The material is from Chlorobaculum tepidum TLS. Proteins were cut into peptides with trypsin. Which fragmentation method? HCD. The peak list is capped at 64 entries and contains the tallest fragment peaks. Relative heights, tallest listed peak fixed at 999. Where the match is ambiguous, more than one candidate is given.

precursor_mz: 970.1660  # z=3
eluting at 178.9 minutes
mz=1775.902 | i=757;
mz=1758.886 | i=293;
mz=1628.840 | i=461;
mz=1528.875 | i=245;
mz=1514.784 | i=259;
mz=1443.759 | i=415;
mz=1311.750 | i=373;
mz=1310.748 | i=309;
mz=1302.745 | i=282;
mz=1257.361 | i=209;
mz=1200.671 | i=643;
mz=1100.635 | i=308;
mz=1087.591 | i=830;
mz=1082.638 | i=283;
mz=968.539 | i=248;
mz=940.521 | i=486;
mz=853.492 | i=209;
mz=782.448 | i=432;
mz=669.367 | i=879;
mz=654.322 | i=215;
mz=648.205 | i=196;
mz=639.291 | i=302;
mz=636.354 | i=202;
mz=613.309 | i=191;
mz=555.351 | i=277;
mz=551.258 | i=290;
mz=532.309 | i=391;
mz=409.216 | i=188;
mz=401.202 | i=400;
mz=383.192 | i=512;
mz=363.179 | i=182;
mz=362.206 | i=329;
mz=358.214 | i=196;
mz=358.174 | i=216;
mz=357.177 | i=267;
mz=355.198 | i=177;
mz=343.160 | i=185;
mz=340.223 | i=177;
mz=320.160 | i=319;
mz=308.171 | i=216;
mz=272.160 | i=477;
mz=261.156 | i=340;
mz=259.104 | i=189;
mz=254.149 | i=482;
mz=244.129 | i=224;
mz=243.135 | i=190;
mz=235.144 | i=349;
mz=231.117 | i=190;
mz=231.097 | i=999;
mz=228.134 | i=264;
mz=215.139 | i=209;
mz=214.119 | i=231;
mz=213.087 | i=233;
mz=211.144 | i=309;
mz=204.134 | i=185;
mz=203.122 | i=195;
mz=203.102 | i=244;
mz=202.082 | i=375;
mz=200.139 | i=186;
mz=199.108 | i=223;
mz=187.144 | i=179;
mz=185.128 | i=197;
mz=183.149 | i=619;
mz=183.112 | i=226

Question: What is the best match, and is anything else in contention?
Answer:
1. AVTEINSGVYVFNANELFSALHGITNK 99%

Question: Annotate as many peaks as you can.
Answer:
| m/z | ion |
|---|---|
| 185.128 | internal AL |
| 187.144 | internal IT-CO |
| 200.139 | internal IN-CO |
| 202.082 | internal NS |
| 203.102 | internal TE-CO |
| 213.087 | internal TE-H2O |
| 215.139 | internal IT |
| 228.134 | internal IN |
| 231.097 | internal TE |
| 243.135 | internal EI |
| 244.129 | y2-NH3 |
| 254.149 | b3-H2O |
| 259.104 | internal NSG |
| 261.156 | y2 |
| 272.160 | b3 |
| 308.171 | internal LHG |
| 320.160 | internal GVY |
| 357.177 | internal EIN |
| 358.174 | internal NSGV |
| 362.206 | y3 |
| 383.192 | b4-H2O |
| 401.202 | b4 |
| 532.309 | y5 |
| 669.367 | y6 |
| 782.448 | y7 |
| 853.492 | y8 |
| 940.521 | y9 |
| 1087.591 | y10 |
| 1200.671 | y11 |
| 1443.759 | y13 |
| 1514.784 | y14 |
| 1628.840 | y15 |
| 1758.886 | y16-NH3 |
| 1775.902 | y16 |

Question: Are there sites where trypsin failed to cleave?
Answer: No site was missed.

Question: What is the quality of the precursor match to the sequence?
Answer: Expected m/z 970.1662; deviation -0.2 ppm.

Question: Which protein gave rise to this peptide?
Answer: UDP-N-acetylglucosamine pyrophosphorylase, putative (CT0251, Q8KFS1), residues 166 to 192.

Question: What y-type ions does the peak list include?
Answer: y2, y3, y5, y6, y7, y8, y9, y10, y11, y13, y14, y15 and y16.